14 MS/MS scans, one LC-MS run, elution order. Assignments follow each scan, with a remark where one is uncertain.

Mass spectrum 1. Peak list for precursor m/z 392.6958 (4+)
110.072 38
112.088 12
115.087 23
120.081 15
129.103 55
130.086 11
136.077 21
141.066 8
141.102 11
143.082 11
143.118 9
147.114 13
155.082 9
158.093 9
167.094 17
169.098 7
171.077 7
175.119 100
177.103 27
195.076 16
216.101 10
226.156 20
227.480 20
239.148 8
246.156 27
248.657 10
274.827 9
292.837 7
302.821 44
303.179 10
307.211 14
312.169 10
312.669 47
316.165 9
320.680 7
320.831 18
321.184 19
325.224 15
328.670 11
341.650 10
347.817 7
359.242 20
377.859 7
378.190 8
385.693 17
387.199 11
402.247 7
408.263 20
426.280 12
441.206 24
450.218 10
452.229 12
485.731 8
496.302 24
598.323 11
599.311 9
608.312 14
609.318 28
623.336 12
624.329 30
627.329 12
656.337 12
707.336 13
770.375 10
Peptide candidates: no reliable match
Precursor neutral mass: 1566.754 Da

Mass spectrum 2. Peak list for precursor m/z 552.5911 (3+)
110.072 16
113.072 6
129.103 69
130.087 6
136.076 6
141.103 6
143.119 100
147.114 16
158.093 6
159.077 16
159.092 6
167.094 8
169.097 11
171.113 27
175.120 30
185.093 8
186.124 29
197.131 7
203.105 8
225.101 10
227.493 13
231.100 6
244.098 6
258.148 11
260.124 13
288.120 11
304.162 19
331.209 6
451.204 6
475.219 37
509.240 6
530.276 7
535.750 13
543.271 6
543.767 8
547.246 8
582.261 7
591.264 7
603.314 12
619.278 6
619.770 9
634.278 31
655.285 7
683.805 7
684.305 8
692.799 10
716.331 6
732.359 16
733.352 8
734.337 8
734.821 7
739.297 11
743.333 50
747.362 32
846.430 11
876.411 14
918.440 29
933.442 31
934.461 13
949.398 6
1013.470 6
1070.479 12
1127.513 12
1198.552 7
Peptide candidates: {"AVTE(+57.02)QGHELSNEER": "uncertain, 60%", "AVTEQGH(+57.02)ELSNEER": "outside chance, 10%"}
The peaks do not settle the modification site.
Precursor neutral mass: 1654.751 Da
Peak assignments (first sequence):
175.12,y1
304.16,y2
547.25,y4
634.28,y5
747.36,y6
876.41,y7
1013.47,y8
1070.48,y9
535.75,y9²⁺
1198.55,y10
692.80,y11²⁺
743.33,y12²⁺
171.11,b2
158.09,y1-NH3
591.26,y10-NH3²⁺
683.81,y11-H2O²⁺
684.31,y11-NH3²⁺
734.34,y12-H2O²⁺
734.82,y12-NH3²⁺
143.12,a2
260.12,internal-TE(+57.02)-CO
288.12,internal-TE(+57.02)
110.07,immonium H

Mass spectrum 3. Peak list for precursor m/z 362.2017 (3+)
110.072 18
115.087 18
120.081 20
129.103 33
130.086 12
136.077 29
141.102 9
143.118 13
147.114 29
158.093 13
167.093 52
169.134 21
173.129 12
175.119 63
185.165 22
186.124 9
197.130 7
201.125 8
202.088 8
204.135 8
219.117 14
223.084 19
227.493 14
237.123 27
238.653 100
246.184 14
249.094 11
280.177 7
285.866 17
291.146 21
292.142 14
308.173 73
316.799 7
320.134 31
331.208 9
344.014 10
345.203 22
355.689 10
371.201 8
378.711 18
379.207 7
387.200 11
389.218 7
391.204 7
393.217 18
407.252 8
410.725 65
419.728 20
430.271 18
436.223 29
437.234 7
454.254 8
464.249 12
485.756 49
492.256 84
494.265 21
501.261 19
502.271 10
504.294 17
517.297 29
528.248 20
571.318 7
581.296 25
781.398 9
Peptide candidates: {"IH(+57.02)PVSTM(+15.99)VK": "uncertain, 45%", "(+57.02)-IHPVSTM(+15.99)VK": "outside chance, 30%"}
The peaks do not settle the modification site.
Precursor neutral mass: 1083.583 Da
Peak assignments (first sequence):
147.11,y1
246.18,y2
393.22,y3
494.27,y4
581.30,y5
389.22,y7²⁺
308.17,b2
504.29,b4
129.10,y1-H2O
130.09,y1-NH3
517.30,y5-CH4SO
280.18,a2
110.07,immonium H

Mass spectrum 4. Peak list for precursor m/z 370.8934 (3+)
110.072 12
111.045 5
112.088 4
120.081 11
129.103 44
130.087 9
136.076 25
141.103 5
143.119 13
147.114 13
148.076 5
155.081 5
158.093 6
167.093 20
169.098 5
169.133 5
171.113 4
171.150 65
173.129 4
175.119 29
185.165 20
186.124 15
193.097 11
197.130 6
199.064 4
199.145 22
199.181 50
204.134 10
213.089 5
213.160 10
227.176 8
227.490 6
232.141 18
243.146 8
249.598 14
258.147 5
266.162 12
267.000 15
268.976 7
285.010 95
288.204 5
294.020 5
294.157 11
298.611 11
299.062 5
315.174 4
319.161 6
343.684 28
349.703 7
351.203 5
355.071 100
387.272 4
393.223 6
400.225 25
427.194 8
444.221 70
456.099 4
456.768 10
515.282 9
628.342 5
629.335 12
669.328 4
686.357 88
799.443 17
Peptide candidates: {"VVLIGGKPD(+57.02)R": "favoured, 75%"}
Precursor neutral mass: 1109.658 Da
Peak assignments:
175.12,y1
444.22,y3
629.34,y5
315.17,y5²⁺
686.36,y6
343.68,y6²⁺
799.44,y7
400.23,y7²⁺
456.77,y8²⁺
199.15,b2
158.09,y1-NH3
427.19,y3-NH3
669.33,y6-NH3
171.15,a2
243.15,internal-GGK
112.09,immonium R-NH3

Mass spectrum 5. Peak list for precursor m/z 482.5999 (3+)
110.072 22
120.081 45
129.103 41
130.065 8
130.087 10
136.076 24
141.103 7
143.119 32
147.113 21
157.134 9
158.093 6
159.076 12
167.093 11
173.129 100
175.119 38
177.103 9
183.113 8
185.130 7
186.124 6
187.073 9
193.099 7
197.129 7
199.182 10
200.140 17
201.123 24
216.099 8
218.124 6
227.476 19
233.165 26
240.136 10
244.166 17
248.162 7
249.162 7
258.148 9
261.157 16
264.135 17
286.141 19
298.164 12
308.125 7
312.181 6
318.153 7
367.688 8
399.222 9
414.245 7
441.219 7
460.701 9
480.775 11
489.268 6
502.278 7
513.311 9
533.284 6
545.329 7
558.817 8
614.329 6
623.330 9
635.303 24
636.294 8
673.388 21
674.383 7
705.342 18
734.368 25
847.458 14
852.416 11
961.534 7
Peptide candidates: {"TVEGVLIVH(+57.02)EHR": "favoured, 70%"}
Precursor neutral mass: 1444.778 Da
Peak assignments:
175.12,y1
312.18,y2
441.22,y3
635.30,y4
318.15,y4²⁺
734.37,y5
367.69,y5²⁺
847.46,y6
480.78,y7²⁺
558.82,y9²⁺
623.33,y10²⁺
201.12,b2
158.09,y1-NH3
614.33,y10-H2O²⁺
183.11,b2-H2O
173.13,a2
286.14,internal-VEG
399.22,internal-EGVL
110.07,immonium H

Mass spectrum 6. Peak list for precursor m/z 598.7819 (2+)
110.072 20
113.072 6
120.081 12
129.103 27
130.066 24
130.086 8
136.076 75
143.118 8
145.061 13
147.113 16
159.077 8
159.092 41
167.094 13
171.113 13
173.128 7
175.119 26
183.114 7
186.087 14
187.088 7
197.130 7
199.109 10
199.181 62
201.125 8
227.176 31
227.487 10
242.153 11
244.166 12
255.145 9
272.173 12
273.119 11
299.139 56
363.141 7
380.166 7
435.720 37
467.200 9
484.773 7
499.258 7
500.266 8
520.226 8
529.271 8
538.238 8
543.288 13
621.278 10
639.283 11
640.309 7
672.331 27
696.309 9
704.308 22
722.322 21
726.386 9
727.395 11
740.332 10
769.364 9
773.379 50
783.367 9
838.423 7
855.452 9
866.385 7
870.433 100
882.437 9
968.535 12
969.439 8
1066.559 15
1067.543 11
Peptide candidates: {"YYPTED(+57.02)VPR": "favoured, 70%"}
Precursor neutral mass: 1195.549 Da
Peak assignments:
175.12,y1
272.17,y2
543.29,y4
672.33,y5
773.38,y6
870.43,y7
435.72,y7²⁺
255.15,y2-NH3
299.14,a2
136.08,immonium Y

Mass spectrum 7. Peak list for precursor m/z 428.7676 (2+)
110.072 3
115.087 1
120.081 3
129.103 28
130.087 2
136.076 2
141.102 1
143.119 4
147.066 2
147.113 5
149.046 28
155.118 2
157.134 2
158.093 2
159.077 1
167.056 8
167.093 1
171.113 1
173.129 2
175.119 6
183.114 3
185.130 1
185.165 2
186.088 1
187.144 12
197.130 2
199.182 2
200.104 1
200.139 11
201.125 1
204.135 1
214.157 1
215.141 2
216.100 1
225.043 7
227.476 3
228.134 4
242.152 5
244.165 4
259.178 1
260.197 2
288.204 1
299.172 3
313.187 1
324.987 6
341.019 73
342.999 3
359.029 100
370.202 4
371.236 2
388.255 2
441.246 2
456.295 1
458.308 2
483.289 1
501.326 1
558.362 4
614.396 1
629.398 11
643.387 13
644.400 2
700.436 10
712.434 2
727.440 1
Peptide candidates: {"(+57.02)-VAAGLQIK": "favoured, 75%"}
Precursor neutral mass: 855.521 Da
Peak assignments:
147.11,y1
260.20,y2
388.26,y3
558.36,y5
629.40,y6
700.44,y7
228.13,b2
299.17,b3
130.09,y1-NH3
129.10,a1
200.14,a2
200.10,internal-AAG
242.15,internal-AGL
313.19,internal-AAGL

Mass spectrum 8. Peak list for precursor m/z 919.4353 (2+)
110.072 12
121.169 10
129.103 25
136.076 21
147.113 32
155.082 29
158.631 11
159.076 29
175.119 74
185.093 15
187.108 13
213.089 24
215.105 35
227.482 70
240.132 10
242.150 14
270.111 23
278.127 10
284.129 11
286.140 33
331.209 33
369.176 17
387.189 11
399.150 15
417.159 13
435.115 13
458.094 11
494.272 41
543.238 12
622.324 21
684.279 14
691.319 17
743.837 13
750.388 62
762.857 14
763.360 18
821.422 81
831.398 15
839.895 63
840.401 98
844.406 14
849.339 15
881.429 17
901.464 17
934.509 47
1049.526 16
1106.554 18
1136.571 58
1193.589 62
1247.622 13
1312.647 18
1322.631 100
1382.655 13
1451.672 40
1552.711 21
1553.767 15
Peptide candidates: {"VDATEESD(+57.02)LAQQYGVR": "uncertain, 50%", "VDATEE(+57.02)SDLAQQYGVR": "outside chance, 20%"}
The peaks do not settle the modification site.
Precursor neutral mass: 1836.856 Da
Peak assignments (first sequence):
175.12,y1
331.21,y3
494.27,y4
622.32,y5
750.39,y6
821.42,y7
934.51,y8
1106.55,y9
1193.59,y10
1322.63,y11
1451.67,y12
1552.71,y13
215.11,b2
286.14,b3
387.19,b4
369.18,b4-H2O
187.11,a2
417.16,internal-DATE
136.08,immonium Y

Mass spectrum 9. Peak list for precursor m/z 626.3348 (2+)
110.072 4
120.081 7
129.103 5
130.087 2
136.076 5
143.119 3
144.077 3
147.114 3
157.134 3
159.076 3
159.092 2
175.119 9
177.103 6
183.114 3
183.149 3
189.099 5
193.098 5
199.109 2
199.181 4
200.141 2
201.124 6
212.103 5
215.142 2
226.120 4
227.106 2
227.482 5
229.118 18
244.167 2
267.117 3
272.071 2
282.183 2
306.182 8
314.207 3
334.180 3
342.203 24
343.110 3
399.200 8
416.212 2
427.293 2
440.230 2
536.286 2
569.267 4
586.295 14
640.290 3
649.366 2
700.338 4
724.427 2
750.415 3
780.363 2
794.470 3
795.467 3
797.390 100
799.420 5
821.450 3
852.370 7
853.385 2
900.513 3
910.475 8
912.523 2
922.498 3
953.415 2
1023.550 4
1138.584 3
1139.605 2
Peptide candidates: {"IDIIPNPQE(+57.02)R": "favoured, 70%"}
Precursor neutral mass: 1250.655 Da
Peak assignments:
175.12,y1
586.30,y4
700.34,y5
797.39,y6
399.20,y6²⁺
910.48,y7
1138.58,y9
229.12,b2
342.20,b3
569.27,y4-NH3
780.36,y6-NH3
201.12,a2
314.21,a3
212.10,internal-PN
226.12,internal-PQ

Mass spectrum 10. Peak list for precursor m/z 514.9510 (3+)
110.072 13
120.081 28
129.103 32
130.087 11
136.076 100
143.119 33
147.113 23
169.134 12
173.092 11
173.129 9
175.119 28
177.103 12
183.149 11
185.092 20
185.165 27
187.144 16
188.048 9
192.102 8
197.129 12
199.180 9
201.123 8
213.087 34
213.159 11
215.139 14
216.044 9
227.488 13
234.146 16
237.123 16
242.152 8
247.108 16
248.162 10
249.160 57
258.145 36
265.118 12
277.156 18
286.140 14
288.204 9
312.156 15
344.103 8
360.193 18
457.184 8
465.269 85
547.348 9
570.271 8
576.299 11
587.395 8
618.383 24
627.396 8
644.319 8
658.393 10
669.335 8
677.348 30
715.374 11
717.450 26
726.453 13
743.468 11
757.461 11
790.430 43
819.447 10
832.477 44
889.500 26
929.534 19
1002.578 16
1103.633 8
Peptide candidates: {"YLYTLVITD(+57.02)KEK": "favoured, 65%"}
Precursor neutral mass: 1541.831 Da
Peak assignments:
147.11,y1
576.30,y4
677.35,y5
790.43,y6
889.50,y7
1002.58,y8
1103.63,y9
277.16,b2
129.10,y1-H2O
130.09,y1-NH3
258.15,y2-H2O
249.16,a2
136.08,immonium Y

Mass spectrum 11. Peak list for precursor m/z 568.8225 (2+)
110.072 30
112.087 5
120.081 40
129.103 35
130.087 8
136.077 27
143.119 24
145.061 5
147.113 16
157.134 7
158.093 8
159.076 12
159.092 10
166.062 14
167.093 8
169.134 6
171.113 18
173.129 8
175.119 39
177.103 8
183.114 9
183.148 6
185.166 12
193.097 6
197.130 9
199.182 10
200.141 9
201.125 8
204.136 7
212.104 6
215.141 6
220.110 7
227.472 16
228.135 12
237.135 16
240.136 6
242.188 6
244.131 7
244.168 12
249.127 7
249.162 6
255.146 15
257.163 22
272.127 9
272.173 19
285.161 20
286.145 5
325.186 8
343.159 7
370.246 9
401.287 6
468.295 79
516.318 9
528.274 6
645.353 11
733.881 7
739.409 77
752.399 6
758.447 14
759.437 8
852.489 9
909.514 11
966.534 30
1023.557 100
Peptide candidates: {"IGGGID(+57.02)VPVPR": "favoured, 75%"}
Precursor neutral mass: 1135.630 Da
Peak assignments:
175.12,y1
272.17,y2
468.30,y4
739.41,y6
852.49,y7
909.51,y8
966.53,y9
1023.56,y10
171.11,b2
228.14,b3
285.16,b4
158.09,y1-NH3
255.15,y2-NH3
143.12,a2
200.14,a3
257.16,a4
169.13,internal-VP-CO
197.13,internal-VP
244.13,internal-D(+57.02)V-CO
272.13,internal-D(+57.02)V
343.16,internal-GID(+57.02)
112.09,immonium R-NH3

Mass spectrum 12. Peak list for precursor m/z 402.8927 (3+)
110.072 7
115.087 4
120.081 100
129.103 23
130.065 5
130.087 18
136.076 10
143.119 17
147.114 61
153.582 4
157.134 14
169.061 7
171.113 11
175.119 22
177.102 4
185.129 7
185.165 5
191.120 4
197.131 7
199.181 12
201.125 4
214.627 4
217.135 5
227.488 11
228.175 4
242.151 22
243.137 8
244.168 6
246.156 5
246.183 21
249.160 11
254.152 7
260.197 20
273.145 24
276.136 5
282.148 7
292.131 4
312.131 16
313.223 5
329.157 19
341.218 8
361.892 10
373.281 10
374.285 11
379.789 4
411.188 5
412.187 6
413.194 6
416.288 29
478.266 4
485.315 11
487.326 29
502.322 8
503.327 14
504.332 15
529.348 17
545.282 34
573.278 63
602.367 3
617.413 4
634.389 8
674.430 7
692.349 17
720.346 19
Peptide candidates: {"(+57.02)-DRPFFAGLVK": "uncertain, 40%", "D(+57.02)RPFFAGLVK": "outside chance, 35%"}
The peaks do not settle the modification site.
Precursor neutral mass: 1205.656 Da
Peak assignments (first sequence):
147.11,y1
246.18,y2
416.29,y4
487.33,y5
244.17,y5²⁺
634.39,y6
329.16,b2
573.28,b4
720.35,b5
129.10,y1-H2O
130.09,y1-NH3
312.13,b2-NH3
545.28,a4
692.35,a5
143.12,internal-GL-CO
171.11,internal-GL
242.15,internal-AGL
276.14,internal-FAG
341.22,internal-AGLV
120.08,immonium F

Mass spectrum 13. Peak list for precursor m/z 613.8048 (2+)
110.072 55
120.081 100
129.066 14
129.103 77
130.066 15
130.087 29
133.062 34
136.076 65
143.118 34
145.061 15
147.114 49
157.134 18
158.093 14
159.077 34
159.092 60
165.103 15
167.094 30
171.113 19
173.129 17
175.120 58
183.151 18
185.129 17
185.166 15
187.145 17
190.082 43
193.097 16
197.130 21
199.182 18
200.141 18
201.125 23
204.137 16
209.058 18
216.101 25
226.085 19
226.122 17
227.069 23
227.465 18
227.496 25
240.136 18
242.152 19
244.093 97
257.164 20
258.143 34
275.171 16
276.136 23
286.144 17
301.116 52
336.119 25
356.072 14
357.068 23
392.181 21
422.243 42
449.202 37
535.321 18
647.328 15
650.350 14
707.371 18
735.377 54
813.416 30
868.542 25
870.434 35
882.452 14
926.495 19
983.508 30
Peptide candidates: {"DQIYD(+57.02)IFQK": "favoured, 70%"}
Precursor neutral mass: 1225.595 Da
Peak assignments:
147.11,y1
275.17,y2
422.24,y3
535.32,y4
707.37,y5
870.43,y6
983.51,y7
244.09,b2
129.10,y1-H2O
130.09,y1-NH3
258.14,y2-NH3
226.09,b2-H2O
227.07,b2-NH3
216.10,a2
449.20,internal-IYD(+57.02)
120.08,immonium F
136.08,immonium Y

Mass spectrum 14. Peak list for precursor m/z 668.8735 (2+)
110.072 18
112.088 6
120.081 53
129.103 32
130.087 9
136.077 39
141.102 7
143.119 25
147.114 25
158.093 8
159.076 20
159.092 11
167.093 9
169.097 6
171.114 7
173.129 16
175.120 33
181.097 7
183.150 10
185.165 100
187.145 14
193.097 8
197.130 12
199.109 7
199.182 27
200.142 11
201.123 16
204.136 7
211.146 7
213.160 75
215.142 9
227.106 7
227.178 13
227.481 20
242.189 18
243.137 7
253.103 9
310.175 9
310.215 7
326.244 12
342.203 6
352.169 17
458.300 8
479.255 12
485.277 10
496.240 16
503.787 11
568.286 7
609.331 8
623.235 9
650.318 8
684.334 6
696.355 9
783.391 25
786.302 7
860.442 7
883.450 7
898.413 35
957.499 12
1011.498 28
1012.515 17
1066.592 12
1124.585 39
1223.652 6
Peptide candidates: {"IVLLDSSLE(+57.02)YK": "probable, 90%"}
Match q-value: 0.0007
Precursor neutral mass: 1335.732 Da
Peak assignments:
147.11,y1
310.18,y2
496.24,y3
609.33,y4
696.36,y5
783.39,y6
898.41,y7
1011.50,y8
1124.59,y9
1223.65,y10
213.16,b2
326.24,b3
129.10,y1-H2O
130.09,y1-NH3
185.17,a2
173.13,internal-SL-CO
199.18,internal-LL-CO
201.12,internal-SL
227.18,internal-LL
342.20,internal-LLD
136.08,immonium Y

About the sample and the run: In terms of species, the sample is from Homo sapiens. The study asks how loss of the VHL E3 ligase drives clear cell renal cell carcinoma, and proposes that VHL binds the m6A demethylase FTO and acts as an adaptor for CK2 phosphorylation of FTO. Two proteomics runs are deposited, likely from interaction or phosphorylation analysis of cultured cells. Protein digestion was performed with trypsin. Mass spectrometer: Q Exactive HF. Fragmentation method: HCD.